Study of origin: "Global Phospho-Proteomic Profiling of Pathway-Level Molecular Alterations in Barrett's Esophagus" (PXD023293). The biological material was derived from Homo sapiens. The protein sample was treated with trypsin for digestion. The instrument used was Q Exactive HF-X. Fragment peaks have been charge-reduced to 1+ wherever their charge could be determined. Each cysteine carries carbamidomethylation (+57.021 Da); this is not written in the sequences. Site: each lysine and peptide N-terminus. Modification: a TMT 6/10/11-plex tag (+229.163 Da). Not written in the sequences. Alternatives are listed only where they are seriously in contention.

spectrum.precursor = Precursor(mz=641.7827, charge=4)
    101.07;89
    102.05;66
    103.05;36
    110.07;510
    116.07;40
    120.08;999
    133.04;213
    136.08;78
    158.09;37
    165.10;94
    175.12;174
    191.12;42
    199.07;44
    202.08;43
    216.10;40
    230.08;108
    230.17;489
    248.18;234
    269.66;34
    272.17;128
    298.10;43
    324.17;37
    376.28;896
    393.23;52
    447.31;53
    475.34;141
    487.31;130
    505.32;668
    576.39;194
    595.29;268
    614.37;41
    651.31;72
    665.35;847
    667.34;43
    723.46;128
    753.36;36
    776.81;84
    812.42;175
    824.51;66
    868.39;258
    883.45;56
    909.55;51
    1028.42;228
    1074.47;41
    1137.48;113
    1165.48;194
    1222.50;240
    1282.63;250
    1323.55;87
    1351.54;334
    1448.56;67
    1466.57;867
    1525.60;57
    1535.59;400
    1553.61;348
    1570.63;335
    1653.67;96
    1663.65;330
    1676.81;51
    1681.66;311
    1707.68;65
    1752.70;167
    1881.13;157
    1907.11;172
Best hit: YSDASDCHGEDSQAFCEK
Certainty: 0.99
Theoretical neutral mass: 2563.0997 Da
Explained intensity: 77%
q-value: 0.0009
Protein's organism: Homo sapiens
Matched peaks: 376.28: y1, 505.32: y2, 665.35: y3, 812.42: y4, 883.45: y5, 393.23: b1, 595.29: b3, 753.36: b5, 868.39: b6, 1028.42: b7, 1165.48: b8, 1222.50: b9, 1351.54: b10, 1466.57: b11, 1553.61: b12, 1681.66: b13, 1752.70: b14, 487.31: y2-H2O, 324.17: y3-H2O++, 1448.56: b11-H2O, 1535.59: b12-H2O, 1663.65: b13-H2O, 1137.48: a8, 1323.55: a10, 1525.60: a12, 1653.67: a13, 216.10: int SQ, 298.10: int CH, 101.07: imm. Q, 102.05: imm. E, 110.07: imm. H, 120.08: imm. F, 133.04: imm. C(cam), 136.08: imm. Y, 230.17: tag ion